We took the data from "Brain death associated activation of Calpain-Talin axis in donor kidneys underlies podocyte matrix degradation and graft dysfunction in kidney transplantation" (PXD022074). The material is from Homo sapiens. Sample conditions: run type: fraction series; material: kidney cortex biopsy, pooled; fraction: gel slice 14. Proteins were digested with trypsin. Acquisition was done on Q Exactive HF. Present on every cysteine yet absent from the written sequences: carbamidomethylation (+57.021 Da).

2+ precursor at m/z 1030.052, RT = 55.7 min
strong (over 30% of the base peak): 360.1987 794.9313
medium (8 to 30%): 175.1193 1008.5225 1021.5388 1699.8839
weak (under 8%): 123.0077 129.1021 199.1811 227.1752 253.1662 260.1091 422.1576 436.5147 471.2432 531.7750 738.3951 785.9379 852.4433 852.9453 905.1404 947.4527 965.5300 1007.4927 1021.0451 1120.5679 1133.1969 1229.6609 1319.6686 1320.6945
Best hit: IIEDLRAQIFANTVDNAR (very strong)
PTMs: none; Elemental formula: C89H147N27O29; Calculated monoisotopic mass: 2058.0858 Da; Explained intensity: 82%; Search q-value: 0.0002; Protein match: Keratin, type I cytoskeletal 18 (KRT18, P05783); Location: 132-149; Organism: Homo sapiens; Precursor neutral mass: 2058.089 Da; Order taken from the database: A7-Q8, F10-D15, N16-A17
Labelled peaks: 175.1193 (y1+) | 199.1811 (a2+) | 227.1752 (b2+) | 360.1987 (y3+) | 471.2432 (b4+) | 738.3951 (y13++) | 785.9379 (y14-H2O++) | 794.9313 (y14++) | 852.4433 (y15++) | 852.9453 (y15++ isotope) | 1007.4927 (y9+) | 1021.0451 (precursor-H2O++) | 1021.5388 (precursor-NH3++) | 1120.5679 (y10+) | 1319.6686 (y12+) | 1699.8839 (b15+)